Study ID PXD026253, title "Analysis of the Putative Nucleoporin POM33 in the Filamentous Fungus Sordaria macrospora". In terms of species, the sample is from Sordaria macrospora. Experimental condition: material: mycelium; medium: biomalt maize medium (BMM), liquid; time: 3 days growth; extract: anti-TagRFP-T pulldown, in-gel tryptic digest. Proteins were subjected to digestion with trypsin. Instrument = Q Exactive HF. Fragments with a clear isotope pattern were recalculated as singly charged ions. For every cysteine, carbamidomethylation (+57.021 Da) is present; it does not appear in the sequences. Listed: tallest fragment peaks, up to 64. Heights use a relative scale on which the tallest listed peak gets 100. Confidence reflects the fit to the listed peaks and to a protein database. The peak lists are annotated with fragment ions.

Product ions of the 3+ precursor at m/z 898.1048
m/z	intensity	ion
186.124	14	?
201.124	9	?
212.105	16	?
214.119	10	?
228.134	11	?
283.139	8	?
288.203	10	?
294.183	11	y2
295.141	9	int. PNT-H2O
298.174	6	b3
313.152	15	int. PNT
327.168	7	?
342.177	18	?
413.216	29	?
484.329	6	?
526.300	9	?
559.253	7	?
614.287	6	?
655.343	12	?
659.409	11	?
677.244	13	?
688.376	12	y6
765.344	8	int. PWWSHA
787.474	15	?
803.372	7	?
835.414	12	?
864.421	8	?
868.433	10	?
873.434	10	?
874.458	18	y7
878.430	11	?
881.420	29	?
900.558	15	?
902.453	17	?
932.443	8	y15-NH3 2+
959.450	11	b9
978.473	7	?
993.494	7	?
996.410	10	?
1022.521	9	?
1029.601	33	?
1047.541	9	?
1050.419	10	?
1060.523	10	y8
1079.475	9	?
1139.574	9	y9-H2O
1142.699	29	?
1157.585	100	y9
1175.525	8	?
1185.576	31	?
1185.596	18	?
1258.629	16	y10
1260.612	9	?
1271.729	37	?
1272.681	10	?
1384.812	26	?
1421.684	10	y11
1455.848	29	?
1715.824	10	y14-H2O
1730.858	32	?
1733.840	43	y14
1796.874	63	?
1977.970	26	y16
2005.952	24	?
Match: [+27.9949]-VGLNSSEPFPNTYTPWWSHAVFK (0.35)